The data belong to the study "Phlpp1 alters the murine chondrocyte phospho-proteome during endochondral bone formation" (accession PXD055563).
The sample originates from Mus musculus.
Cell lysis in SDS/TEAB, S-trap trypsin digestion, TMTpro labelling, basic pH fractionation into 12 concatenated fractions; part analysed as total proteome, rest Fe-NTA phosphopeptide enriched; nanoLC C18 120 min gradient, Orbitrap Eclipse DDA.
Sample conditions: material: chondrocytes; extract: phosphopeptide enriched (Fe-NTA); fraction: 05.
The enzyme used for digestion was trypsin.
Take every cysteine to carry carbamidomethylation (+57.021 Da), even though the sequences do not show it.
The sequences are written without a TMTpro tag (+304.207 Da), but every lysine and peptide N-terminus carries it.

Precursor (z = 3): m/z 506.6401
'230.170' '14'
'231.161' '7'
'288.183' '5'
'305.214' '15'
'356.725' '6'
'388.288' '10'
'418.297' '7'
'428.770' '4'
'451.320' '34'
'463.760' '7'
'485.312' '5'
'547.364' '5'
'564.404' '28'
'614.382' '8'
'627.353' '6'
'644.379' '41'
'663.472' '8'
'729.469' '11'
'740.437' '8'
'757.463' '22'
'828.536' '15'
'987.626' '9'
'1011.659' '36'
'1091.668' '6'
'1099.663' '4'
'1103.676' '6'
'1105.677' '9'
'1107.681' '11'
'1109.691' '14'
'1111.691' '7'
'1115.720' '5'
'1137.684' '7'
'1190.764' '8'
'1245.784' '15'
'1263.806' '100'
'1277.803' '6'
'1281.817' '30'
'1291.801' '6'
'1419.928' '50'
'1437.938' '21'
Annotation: 644.38 (b(3)-H3PO4), 451.32 (y(1)), 564.40 (y(2)), 757.46 (b(4)-H3PO4), 305.21 (tag ion), 663.47 (y(3)), 231.16 (b(1)++), 288.18 (b(2)++), 547.36 (a(2)), 485.31 (b(6)-H3PO4++), 428.77 (b(5)-H3PO4++)
Rank 1: RNS(ph)LVLK - very high, 99%
Modified residues: phosphorylation on S3 | Chemical formula: C52[13C]14H119N14[15N]4O19P | Monoisotopic mass: 1516.8988 Da | Backbone bonds with an ion: 5 of 6 | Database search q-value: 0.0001 | Organism: Mus musculus | Measured neutral mass: 1516.898 Da | Order not fixed by the main ion series: S3-L4